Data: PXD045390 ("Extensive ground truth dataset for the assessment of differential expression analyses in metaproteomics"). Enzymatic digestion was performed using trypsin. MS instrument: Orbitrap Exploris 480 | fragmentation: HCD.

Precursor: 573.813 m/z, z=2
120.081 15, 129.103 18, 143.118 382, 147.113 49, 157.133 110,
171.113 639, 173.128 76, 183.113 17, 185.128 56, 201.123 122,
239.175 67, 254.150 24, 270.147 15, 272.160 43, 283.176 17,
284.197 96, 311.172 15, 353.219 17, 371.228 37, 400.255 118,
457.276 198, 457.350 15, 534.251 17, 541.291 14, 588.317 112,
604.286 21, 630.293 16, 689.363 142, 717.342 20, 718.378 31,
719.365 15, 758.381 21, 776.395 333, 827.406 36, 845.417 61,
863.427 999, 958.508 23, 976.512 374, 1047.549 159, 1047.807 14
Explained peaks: 147.113 = y1 +K, 400.255 = y4 +PGV, 457.276 = y5 +G, 588.317 = y6 +M, 689.363 = y7 +T, 776.395 = y8 +S, 863.427 = y9 +S, 976.512 = y10 +I, 1047.549 = y11 +A, 171.113 = b2 +VA, 284.197 = b3 +I, 371.228 = b4 +S, 129.103 = y1-H2O, 758.381 = y8-H2O, 845.417 = y9-H2O, 958.508 = y10-H2O, 353.219 = b4-H2O, 143.118 = a2, 157.133 = int(AI-CO), 173.128 = int(IS-CO), 183.113 = int(IS-H2O), 185.128 = int(AI), 201.123 = int(IS), 254.150 = int(PGV), 272.160 = int(AIS), 311.172 = int(GPGV)
Ranking:
1. VAISSTMGPGVK, 99%
PTMs: none; Theoretical neutral mass: 1145.6114 Da; Share of listed intensity explained: 93%; Bond coverage: 9 of 11; Observed mass: 1145.611 Da; Order not fixed by the main ion series: P9-V11